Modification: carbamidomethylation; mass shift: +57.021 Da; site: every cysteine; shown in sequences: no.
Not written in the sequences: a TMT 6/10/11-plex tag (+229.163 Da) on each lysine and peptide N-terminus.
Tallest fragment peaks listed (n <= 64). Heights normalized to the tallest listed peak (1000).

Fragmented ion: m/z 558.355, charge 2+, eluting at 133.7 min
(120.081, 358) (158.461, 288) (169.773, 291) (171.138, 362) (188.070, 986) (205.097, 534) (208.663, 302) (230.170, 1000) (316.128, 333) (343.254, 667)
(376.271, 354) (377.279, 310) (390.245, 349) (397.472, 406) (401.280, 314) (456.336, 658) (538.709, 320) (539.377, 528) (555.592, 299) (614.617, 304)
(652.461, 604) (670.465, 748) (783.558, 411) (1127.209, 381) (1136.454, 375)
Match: ILTILQW (confidence 99%)
Modified residues: only the fixed ones
Molecular formula: C52[13C]4H91N10[15N]O12
Calculated mass: 1114.6953 Da
Bond coverage: 5 of 6
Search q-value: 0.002
Protein: Autotaxin (ENPP2, A0A8C0YTW1)
Species: Canis lupus
Observed mass: 1114.695 Da
Peptide ends: one end was not made by the enzyme
Order taken from the database: T3-I4
Peak assignments: intact tag = 230.17, b4 = 670.47, b1 = 343.25, b2 = 456.34, b4-18 = 652.46, y1 = 205.10, b3-18 = 539.38, b5 = 783.56, y2-17 = 316.13

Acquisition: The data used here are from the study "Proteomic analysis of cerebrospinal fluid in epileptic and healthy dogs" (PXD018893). The sample was obtained from Canis lupus familiaris. Recorded for this sample: material: cerebrospinal fluid. The peptides result from digestion with trypsin. The spectra were recorded on Q Exactive Plus.